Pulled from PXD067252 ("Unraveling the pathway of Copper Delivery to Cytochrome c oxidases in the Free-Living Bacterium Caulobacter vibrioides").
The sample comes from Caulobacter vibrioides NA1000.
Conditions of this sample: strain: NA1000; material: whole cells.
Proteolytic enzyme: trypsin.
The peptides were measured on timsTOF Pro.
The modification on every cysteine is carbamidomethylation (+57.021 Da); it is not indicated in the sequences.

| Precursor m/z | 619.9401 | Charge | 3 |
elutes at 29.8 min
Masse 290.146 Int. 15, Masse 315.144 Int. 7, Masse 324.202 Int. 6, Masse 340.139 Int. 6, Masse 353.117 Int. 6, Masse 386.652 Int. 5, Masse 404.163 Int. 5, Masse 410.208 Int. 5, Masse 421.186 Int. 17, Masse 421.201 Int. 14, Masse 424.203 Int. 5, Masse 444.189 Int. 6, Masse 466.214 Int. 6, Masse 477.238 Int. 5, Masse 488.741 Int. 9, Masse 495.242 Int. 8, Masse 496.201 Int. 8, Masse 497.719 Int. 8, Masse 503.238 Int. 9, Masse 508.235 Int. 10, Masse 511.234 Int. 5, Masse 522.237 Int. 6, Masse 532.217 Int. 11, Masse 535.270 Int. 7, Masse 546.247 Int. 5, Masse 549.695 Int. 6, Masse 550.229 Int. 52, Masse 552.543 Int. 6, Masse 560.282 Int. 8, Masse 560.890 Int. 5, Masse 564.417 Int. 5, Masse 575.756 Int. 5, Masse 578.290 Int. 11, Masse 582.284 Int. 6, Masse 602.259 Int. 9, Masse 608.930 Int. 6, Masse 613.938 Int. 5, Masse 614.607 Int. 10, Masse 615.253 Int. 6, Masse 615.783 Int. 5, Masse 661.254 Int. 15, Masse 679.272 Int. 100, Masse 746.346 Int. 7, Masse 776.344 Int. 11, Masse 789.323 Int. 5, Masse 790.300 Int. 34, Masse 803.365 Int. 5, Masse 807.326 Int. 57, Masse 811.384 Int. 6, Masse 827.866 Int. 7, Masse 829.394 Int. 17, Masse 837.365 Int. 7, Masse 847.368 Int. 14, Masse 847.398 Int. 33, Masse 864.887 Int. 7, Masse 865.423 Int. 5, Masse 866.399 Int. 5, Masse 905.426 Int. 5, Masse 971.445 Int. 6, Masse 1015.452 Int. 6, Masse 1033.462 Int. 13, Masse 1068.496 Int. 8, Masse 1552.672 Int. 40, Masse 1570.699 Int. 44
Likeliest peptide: EGTPEHLTWQEEMDR [99%]
Modifications: none; Elemental formula: C78H116N22O29S; Calculated monoisotopic mass: 1856.7999 Da; From protein: Replicative DNA helicase (CCNA_01737, A0A0H3C7A8); Position in protein: 443-457; Taxon: Caulobacter vibrioides; Measured neutral mass: 1856.798 Da
Ions assigned:
- 290.146: y2
- 421.186: y3
- 550.229: y4
- 679.272: y5
- 340.139: y5²⁺
- 807.326: y6
- 1570.699: y12
- 864.887: y14²⁺
- 532.217: y4-H2O
- 661.254: y5-H2O
- 789.323: y6-H2O
- 790.300: y6-NH3
- 1552.672: y12-H2O
- 827.866: y13-NH3²⁺
- 496.201: b5-H2O
- 746.346: b7-H2O
- 847.398: b8-H2O
- 424.203: b8-H2O²⁺
- 613.938: precursor-H2O³⁺
- 315.144: internal WQ
- 444.189: internal WQE
- 578.290: internal PEHLT